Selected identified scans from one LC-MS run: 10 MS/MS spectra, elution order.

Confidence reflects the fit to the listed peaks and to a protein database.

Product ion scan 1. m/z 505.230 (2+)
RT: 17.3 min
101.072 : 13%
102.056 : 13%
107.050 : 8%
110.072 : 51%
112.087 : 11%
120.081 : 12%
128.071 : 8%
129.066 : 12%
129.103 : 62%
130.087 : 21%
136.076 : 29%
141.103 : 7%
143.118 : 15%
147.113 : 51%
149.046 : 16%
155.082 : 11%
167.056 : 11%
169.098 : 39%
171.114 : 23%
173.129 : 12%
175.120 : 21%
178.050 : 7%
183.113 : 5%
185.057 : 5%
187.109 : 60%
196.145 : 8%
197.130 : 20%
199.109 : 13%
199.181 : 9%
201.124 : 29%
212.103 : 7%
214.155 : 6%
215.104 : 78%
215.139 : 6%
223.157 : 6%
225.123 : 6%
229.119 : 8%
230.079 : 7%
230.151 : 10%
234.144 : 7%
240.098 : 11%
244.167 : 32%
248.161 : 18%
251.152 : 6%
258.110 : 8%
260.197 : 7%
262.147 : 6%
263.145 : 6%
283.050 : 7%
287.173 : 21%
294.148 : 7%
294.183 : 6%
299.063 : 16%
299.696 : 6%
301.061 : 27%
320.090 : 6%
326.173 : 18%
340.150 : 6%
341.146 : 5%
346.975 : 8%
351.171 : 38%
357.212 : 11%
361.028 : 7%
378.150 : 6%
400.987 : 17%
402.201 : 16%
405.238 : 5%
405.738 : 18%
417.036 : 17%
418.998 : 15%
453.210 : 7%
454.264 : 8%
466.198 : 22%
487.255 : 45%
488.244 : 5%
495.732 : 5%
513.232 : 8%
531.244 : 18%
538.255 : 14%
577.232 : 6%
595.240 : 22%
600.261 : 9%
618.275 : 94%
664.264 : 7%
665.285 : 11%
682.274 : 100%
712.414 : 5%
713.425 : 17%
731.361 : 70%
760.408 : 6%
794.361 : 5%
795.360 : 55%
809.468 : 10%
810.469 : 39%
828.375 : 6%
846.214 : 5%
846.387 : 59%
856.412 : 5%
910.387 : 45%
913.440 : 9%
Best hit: VDISEDGM(ox)K, probability 0.99
Fragment annotation: 102.056 [immonium E], 129.103 [y1-H2O], 130.087 [y1-NH3], 147.113 [y1], 187.109 [a2], 215.104 [b2], 230.151 [y2-CH4SO], 287.173 [y3-CH4SO], 294.148 [y2], 320.090 [internal DGM(ox)], 351.171 [y3], 402.201 [y4-CH4SO], 466.198 [y4], 531.244 [y5-CH4SO], 577.232 [y5-H2O], 595.240 [y5], 618.275 [y6-CH4SO], 664.264 [y6-H2O], 682.274 [y6], 731.361 [y7-CH4SO], 795.360 [y7], 846.387 [y8-CH4SO], 910.387 [y8]

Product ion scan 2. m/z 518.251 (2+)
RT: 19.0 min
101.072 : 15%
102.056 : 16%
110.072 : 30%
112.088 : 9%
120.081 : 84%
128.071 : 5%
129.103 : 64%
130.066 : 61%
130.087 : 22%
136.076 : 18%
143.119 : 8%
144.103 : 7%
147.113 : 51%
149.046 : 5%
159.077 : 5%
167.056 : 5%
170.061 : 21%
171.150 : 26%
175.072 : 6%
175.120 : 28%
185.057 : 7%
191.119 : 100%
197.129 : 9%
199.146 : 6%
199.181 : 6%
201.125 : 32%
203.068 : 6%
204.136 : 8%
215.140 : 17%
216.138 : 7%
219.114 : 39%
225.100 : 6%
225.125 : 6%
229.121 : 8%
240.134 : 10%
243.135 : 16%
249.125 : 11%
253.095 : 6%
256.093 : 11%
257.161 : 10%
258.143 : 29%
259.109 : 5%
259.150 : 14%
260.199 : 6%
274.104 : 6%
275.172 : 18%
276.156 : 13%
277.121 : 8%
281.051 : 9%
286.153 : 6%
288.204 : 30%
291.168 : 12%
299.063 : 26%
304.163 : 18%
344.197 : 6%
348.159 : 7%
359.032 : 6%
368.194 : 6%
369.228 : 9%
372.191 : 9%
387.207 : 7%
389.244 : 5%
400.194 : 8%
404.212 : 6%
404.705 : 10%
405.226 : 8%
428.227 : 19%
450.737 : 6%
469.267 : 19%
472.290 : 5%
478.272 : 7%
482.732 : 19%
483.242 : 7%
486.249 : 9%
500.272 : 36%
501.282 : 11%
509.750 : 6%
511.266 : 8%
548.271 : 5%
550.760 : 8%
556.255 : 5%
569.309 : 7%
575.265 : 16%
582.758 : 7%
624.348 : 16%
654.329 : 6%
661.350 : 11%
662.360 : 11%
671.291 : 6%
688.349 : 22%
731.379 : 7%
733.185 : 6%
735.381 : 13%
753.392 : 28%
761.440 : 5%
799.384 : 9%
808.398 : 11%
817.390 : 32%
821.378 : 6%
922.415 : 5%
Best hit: AFELM(ox)HSGK, probability 0.99
Fragment annotation: 102.056 [immonium E], 110.072 [immonium H], 120.081 [immonium F], 129.103 [y1-H2O], 130.087 [y1-NH3], 147.113 [y1], 191.119 [a2], 204.136 [y2], 219.114 [b2], 291.168 [y3], 348.159 [b3], 400.194 [y7-H2O^2], 428.227 [y4], 450.737 [y8-CH4SO^2], 482.732 [y8^2], 511.266 [y5-CH4SO], 575.265 [y5], 624.348 [y6-CH4SO], 688.349 [y6], 753.392 [y7-CH4SO], 799.384 [y7-H2O], 817.390 [y7]

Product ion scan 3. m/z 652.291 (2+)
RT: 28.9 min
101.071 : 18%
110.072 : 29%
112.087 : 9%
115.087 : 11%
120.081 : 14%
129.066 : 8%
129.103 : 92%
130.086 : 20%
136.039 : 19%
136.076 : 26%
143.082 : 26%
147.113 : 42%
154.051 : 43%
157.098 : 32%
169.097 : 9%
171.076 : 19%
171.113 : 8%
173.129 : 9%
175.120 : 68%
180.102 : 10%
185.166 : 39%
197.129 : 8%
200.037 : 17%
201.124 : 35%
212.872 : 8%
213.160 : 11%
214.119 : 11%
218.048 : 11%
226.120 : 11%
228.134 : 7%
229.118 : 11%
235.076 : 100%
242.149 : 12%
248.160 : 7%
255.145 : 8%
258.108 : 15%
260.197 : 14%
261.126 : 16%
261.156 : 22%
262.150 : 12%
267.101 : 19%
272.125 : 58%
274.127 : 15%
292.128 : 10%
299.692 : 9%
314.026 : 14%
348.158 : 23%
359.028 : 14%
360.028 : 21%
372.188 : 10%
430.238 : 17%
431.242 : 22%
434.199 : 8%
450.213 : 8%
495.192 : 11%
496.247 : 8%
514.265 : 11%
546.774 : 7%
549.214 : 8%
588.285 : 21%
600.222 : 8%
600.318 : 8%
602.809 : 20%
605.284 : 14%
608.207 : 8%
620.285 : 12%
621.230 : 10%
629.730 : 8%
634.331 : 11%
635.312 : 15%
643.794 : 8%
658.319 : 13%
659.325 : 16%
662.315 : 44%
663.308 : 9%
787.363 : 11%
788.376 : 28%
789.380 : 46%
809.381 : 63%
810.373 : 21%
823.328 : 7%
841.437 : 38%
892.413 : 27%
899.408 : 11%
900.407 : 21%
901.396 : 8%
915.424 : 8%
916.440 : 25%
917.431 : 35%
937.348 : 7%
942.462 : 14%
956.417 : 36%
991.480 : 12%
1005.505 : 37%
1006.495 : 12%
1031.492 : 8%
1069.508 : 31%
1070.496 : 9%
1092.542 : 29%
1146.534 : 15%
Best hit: SM(ox)IM(ox)FGSQENK, probability 0.99
Fragment annotation: 101.071 [immonium Q], 120.081 [immonium F], 129.103 [y1-H2O], 130.086 [y1-NH3], 147.113 [y1], 171.076 [b2-CH4SO], 235.076 [b2], 261.156 [y2], 292.128 [internal FGS], 348.158 [b3], 372.188 [y3-H2O], 495.192 [b4], 605.284 [y5], 620.285 [parent-CH4SO^2], 662.315 [y6], 809.381 [y7], 892.413 [y8-CH4SO], 956.417 [y8], 1005.505 [y9-CH4SO], 1069.508 [y9]

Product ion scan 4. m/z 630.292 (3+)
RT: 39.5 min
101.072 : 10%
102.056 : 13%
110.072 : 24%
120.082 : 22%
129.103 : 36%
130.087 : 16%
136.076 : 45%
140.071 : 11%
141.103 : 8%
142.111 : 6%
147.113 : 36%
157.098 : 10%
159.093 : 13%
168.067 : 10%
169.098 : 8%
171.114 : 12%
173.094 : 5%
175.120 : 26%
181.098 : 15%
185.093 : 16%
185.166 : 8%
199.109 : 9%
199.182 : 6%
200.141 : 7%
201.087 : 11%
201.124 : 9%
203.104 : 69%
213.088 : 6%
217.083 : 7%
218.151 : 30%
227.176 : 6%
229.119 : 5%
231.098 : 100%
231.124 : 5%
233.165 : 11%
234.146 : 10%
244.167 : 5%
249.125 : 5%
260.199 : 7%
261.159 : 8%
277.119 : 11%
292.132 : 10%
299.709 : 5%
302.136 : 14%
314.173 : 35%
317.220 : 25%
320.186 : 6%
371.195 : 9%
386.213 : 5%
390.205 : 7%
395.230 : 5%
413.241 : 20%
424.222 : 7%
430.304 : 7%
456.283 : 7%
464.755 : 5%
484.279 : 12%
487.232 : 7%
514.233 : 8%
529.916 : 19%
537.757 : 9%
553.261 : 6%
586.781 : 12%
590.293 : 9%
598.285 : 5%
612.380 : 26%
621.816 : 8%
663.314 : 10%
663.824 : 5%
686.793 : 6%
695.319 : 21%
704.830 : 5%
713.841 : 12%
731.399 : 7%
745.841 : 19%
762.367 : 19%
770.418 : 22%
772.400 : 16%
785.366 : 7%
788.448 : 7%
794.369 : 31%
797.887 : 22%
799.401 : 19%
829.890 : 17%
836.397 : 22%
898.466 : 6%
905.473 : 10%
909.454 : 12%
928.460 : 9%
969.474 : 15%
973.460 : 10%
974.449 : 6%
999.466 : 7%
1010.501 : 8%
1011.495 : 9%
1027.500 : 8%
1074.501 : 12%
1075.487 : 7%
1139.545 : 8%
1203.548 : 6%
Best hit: TEAPTWETHGNLM(ox)TER, probability 0.99
Fragment annotation: 102.056 [immonium E], 110.072 [immonium H], 159.093 [immonium W], 175.120 [y1], 203.104 [a2], 213.088 [b2-H2O], 231.098 [b2], 302.136 [b3], 487.232 [y8^2], 514.233 [internal PTWE], 529.916 [y13^3], 537.757 [y9^2], 663.314 [y11-CH4SO^2], 695.319 [y11^2], 713.841 [y12-CH4SO^2], 745.841 [y12^2], 762.367 [y13-CH4SO^2], 772.400 [y7-CH4SO], 785.366 [y13-H2O^2], 794.369 [y13^2], 797.887 [y14-CH4SO^2], 829.890 [y14^2], 836.397 [y7], 909.454 [y8-CH4SO], 973.460 [y8], 1010.501 [y9-CH4SO], 1074.501 [y9], 1139.545 [y10-CH4SO], 1203.548 [y10]

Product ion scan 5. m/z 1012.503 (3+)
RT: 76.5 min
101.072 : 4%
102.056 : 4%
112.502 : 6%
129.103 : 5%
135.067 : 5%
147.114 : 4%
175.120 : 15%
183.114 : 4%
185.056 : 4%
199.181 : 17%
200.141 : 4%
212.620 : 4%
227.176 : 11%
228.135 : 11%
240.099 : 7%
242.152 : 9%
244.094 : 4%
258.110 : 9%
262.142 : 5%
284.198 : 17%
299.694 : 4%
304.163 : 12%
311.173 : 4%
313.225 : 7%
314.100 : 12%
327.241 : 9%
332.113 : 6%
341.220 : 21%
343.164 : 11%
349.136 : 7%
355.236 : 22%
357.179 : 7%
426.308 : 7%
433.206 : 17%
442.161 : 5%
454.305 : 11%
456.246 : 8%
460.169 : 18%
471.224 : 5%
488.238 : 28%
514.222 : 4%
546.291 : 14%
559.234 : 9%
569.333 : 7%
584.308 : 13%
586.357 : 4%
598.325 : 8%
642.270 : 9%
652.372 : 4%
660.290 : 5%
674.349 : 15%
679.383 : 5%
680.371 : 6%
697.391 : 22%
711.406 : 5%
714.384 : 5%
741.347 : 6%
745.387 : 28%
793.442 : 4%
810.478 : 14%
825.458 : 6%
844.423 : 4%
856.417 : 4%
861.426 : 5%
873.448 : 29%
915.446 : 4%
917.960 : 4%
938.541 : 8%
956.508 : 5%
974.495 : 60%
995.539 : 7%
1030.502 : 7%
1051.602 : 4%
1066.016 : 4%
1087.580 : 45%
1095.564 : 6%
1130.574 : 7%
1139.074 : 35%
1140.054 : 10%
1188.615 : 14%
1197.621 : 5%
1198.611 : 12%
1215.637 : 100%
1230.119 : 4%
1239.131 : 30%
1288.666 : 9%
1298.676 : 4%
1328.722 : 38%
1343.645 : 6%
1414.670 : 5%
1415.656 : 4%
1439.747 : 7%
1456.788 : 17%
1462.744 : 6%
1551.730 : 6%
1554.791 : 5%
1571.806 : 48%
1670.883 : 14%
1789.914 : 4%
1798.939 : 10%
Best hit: DSEQVTVSLQNLGIHAGAYHANLEPEDK, probability 0.99
Fragment annotation: 101.072 [immonium Q], 102.056 [immonium E], 129.103 [y1-H2O], 147.114 [y1], 185.056 [b2-H2O], 262.142 [y2], 314.100 [b3-H2O], 332.113 [b3], 357.179 [y6-NH3^2], 442.161 [b4-H2O], 460.169 [b4], 488.238 [y4], 559.234 [b5], 642.270 [b6-H2O], 660.290 [b6], 741.347 [b7-H2O], 844.423 [y7], 861.426 [y16^2], 915.446 [y8], 917.960 [y17^2], 1030.502 [y19-NH3^2], 1095.564 [y20^2], 1130.574 [y21-NH3^2], 1139.074 [y21^2], 1188.615 [y22^2], 1230.119 [y23-H2O^2], 1239.131 [y23^2], 1288.666 [y24^2], 1343.645 [y12], 1414.670 [y13], 1551.730 [y14]
Likely co-fragmented peptide: IIGAVDQIQLTQAQLEER (2+, m/z 1013.06): 175.120 [y1], 227.176 [b2], 284.198 [b3], 304.163 [y2], 355.236 [b4], 433.206 [y3], 454.305 [b5], 546.291 [y4], 569.333 [b6], 674.349 [y5], 697.391 [b7], 745.387 [y6], 810.478 [b8], 873.448 [y7], 938.541 [b9], 974.495 [y8], 1087.580 [y9], 1215.637 [y10], 1328.722 [y11], 1456.788 [y12], 1571.806 [y13], 1670.883 [y14], 1798.939 [y16]

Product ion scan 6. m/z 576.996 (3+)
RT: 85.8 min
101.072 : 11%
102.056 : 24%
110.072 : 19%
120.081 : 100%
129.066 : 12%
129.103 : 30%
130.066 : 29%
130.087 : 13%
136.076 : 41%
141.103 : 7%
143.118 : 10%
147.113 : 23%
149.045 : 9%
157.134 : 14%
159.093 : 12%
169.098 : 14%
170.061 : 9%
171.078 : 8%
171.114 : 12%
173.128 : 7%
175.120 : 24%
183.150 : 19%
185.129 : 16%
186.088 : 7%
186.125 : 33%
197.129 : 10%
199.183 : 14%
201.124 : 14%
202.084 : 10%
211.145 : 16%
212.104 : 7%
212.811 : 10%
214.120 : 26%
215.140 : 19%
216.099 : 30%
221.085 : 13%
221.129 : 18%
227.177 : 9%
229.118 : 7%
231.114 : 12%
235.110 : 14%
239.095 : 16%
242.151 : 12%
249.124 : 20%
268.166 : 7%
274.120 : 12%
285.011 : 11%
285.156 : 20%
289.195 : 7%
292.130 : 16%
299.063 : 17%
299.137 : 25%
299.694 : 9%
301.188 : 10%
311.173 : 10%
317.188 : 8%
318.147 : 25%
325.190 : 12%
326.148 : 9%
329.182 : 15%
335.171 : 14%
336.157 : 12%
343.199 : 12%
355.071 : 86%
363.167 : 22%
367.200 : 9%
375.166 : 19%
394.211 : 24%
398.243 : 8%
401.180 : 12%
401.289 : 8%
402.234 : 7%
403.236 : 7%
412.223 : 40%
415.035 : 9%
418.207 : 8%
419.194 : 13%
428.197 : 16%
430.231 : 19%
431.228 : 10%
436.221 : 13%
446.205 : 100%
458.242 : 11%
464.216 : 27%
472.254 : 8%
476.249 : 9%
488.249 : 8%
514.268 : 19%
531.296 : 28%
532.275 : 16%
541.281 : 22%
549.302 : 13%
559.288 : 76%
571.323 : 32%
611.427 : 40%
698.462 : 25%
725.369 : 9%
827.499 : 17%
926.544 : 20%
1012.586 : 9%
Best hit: NVAIFTAGQESPIILR, probability 0.99
Fragment annotation: 101.072 [immonium Q], 102.056 [immonium E], 120.081 [immonium F], 175.120 [y1], 186.125 [a2], 214.120 [b2], 285.156 [b3], 398.243 [b4], 401.289 [y3], 571.323 [parent-NH3^3], 611.427 [y5], 698.462 [y6], 827.499 [y7], 1012.586 [y9]

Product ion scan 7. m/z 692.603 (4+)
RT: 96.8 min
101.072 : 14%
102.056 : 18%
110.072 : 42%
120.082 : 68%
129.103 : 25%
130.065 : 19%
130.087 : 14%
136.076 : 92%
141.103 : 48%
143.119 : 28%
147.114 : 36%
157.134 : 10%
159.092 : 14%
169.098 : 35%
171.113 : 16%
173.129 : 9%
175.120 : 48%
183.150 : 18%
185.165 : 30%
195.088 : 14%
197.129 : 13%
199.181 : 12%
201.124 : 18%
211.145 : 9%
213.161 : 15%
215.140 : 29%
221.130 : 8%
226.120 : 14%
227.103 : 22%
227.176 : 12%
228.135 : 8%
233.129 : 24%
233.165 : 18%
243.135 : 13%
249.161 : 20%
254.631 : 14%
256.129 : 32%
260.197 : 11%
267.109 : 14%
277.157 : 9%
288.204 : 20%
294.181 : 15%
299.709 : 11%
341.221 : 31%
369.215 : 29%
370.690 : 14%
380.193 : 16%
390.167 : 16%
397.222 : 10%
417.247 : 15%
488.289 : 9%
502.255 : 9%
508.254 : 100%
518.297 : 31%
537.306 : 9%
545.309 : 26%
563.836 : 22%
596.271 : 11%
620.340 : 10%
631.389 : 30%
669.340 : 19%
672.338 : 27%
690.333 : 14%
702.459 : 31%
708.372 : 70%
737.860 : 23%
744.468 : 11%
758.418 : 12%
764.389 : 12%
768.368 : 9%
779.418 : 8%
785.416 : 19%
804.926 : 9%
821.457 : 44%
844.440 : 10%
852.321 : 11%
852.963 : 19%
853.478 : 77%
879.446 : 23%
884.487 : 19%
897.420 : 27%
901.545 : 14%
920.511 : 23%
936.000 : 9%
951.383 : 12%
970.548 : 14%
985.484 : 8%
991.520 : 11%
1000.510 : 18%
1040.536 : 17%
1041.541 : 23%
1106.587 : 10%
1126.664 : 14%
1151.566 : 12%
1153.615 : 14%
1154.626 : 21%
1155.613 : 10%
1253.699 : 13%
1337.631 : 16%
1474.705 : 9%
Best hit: HEIQPYEIALVHWENEELNYIK, probability 0.99
Fragment annotation: 101.072 [immonium Q], 102.056 [immonium E], 110.072 [immonium H], 129.103 [y1-H2O], 130.087 [y1-NH3], 136.076 [immonium Y], 147.114 [y1], 159.092 [immonium W], 254.631 [b4^2], 260.197 [y2], 267.109 [b2], 380.193 [b3], 390.167 [internal PYE], 508.254 [b4], 537.306 [y4], 737.860 [y11^2], 768.368 [b6], 779.418 [y6], 879.446 [y14^2], 897.420 [b7], 936.000 [y15^2], 991.520 [y16-H2O^2], 1000.510 [y16^2], 1151.566 [y9], 1337.631 [y10], 1474.705 [y11]
Likely co-fragmented peptide: TGPLPPGPPPEIVIYQELR (3+, m/z 691.72): 175.120 [y1], 256.129 [b3], 288.204 [y2], 369.215 [b4], 417.247 [y3], 545.309 [y4], 620.340 [b7], 708.372 [y5], 821.457 [y6]

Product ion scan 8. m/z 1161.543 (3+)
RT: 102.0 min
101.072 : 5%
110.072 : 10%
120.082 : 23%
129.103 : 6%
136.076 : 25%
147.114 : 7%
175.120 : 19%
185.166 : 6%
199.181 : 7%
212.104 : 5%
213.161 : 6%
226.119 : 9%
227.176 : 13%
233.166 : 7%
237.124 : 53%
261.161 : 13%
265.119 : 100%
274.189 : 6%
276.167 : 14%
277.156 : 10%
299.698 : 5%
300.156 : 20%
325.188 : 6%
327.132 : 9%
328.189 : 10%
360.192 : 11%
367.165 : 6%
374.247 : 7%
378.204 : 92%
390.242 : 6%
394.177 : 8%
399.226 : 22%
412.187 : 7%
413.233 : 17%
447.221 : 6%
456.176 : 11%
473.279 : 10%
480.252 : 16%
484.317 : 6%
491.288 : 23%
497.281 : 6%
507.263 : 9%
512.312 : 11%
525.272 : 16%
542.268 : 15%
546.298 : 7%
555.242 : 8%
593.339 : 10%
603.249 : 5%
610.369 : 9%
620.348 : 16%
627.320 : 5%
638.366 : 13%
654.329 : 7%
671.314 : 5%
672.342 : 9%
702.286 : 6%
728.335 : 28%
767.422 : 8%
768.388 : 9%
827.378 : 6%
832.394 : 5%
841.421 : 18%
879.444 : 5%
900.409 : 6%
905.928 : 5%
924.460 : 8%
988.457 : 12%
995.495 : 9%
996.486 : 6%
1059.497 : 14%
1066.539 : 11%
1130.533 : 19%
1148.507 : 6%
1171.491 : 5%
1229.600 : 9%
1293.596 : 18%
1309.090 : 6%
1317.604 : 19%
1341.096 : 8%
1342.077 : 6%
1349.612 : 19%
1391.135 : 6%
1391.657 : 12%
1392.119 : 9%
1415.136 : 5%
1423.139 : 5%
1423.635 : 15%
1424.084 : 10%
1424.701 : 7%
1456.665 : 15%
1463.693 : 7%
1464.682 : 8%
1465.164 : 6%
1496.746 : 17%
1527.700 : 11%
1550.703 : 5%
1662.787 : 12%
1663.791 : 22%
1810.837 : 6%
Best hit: TYLLFFPNDEVM(ox)NQNLAYYAAM(ox)LGEEHTR, probability 0.99
Fragment annotation: 101.072 [immonium Q], 110.072 [immonium H], 120.082 [immonium F], 136.076 [immonium Y], 175.120 [y1], 199.181 [internal LL-CO], 212.104 [internal PN], 227.176 [internal LL], 233.166 [internal LF-CO], 237.124 [a2], 261.161 [internal LF], 265.119 [b2], 276.167 [y2], 277.156 [internal YL], 300.156 [internal LGE], 327.132 [internal PND], 360.192 [b3-H2O], 374.247 [internal LLF], 378.204 [b3], 390.242 [internal YLL], 456.176 [internal PNDE], 473.279 [b4-H2O], 491.288 [b4], 542.268 [y4], 555.242 [internal PNDEV], 620.348 [b5-H2O], 671.314 [y5], 728.335 [y6], 767.422 [b6-H2O], 841.421 [y7], 924.460 [y8-CH4SO], 988.457 [y8], 995.495 [y9-CH4SO], 1059.497 [y9], 1066.539 [y10-CH4SO], 1130.533 [y10], 1229.600 [y11-CH4SO], 1293.596 [y11], 1317.604 [y23-CH4SO^2], 1341.096 [y23-NH3^2], 1349.612 [y23^2], 1391.135 [y24-CH4SO^2], 1423.139 [y24^2], 1423.635 [y24^2 M+1], 1456.665 [y12], 1463.693 [y13-CH4SO], 1527.700 [y13]

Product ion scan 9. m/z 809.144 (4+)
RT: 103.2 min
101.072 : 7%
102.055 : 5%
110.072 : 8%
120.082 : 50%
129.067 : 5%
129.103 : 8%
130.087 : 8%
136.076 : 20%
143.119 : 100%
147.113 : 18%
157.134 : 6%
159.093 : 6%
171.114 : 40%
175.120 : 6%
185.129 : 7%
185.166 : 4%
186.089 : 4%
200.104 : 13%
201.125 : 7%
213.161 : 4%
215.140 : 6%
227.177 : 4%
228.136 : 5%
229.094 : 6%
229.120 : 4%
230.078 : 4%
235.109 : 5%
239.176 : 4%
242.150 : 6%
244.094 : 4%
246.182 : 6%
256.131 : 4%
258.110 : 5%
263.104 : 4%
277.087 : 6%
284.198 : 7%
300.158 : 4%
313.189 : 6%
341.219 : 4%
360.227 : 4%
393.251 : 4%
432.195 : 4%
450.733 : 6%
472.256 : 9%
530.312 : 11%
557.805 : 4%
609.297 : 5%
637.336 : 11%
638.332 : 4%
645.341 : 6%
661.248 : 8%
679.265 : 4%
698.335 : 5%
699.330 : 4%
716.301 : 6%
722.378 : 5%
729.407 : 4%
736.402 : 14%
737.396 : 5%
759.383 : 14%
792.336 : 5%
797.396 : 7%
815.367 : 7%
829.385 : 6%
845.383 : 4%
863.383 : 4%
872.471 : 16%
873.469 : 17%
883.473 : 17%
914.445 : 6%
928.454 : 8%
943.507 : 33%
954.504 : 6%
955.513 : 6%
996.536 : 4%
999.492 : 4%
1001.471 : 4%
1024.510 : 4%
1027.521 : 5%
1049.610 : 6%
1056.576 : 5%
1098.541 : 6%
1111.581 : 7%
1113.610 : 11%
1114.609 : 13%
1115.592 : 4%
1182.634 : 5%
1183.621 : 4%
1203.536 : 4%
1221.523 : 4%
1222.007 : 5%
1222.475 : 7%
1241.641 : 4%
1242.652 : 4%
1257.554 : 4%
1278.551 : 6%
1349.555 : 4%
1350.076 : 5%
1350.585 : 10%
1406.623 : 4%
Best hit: SEM(ox)ESVLAQLDNYGQQELADLFVNYNVK, probability 0.90
Fragment annotation: 101.072 [immonium Q], 102.055 [immonium E], 120.082 [immonium F], 129.103 [y1-H2O], 130.087 [y1-NH3], 136.076 [immonium Y], 147.113 [y1], 246.182 [y2], 284.198 [internal VLA], 300.158 [internal LAD], 313.189 [internal LAQ], 360.227 [y3], 637.336 [y5], 661.248 [b6-H2O], 679.265 [b6], 736.402 [y6], 792.336 [b7], 845.383 [b8-H2O], 863.383 [b8], 883.473 [y7], 999.492 [y17-NH3^2], 1111.581 [y9], 1182.634 [y10]

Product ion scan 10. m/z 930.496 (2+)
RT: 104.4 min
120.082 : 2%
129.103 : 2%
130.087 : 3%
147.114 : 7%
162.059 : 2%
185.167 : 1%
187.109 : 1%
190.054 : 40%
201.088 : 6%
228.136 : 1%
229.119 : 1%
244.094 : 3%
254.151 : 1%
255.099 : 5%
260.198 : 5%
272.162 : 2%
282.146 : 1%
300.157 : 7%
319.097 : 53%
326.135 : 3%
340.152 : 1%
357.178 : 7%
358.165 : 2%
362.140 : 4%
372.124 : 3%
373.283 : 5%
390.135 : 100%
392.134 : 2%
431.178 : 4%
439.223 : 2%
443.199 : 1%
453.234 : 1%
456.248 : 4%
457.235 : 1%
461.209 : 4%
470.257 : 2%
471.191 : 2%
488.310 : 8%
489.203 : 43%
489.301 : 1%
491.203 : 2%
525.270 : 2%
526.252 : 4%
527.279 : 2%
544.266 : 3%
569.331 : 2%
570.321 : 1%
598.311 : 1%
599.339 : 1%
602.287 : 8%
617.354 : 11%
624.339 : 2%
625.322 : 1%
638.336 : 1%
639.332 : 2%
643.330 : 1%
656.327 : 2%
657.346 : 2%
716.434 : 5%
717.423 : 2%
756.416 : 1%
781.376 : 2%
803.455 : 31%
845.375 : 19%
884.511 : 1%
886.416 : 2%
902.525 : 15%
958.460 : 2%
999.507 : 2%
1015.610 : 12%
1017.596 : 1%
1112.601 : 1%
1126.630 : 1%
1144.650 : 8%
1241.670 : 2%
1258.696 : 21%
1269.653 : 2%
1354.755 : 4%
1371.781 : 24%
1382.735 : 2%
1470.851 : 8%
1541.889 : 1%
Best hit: (ac)-M(ox)EAVLNELVSVEDLLK, probability 0.99
Fragment annotation: 129.103 [y1-H2O], 130.087 [y1-NH3], 147.114 [y1], 162.059 [a1], 187.109 [internal VS], 190.054 [b1], 201.088 [internal EA], 228.136 [internal LN], 229.119 [internal VE], 244.094 [internal NE], 255.099 [b2-CH4SO], 260.198 [y2], 282.146 [internal EAV-H2O], 300.157 [internal EAV], 319.097 [b2], 326.135 [b3-CH4SO], 340.152 [internal EDL-H2O], 357.178 [internal LNE], 358.165 [internal EDL], 362.140 [a3], 372.124 [b3-H2O], 373.283 [y3], 390.135 [b3], 431.178 [internal SVED], 456.248 [internal VLNE], 457.235 [internal VEDL], 461.209 [a4], 471.191 [b4-H2O], 488.310 [y4], 489.203 [b4], 599.339 [y5-H2O], 602.287 [b5], 617.354 [y5], 781.376 [b7-CH4SO], 803.455 [y7], 845.375 [b7], 884.511 [y8-H2O], 902.525 [y8], 958.460 [b8], 1015.610 [y9], 1126.630 [y10-H2O], 1144.650 [y10], 1241.670 [y11-NH3], 1258.696 [y11], 1354.755 [y12-NH3], 1371.781 [y12], 1470.851 [y13], 1541.889 [y14]

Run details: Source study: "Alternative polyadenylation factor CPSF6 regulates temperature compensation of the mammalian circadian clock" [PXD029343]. Biological source: Homo sapiens. Conditions of this sample: strain: U-2 OS; material: cells. Enzyme used for proteolysis: trypsin. Precursors were fragmented using HCD; instrument: Q Exactive HF.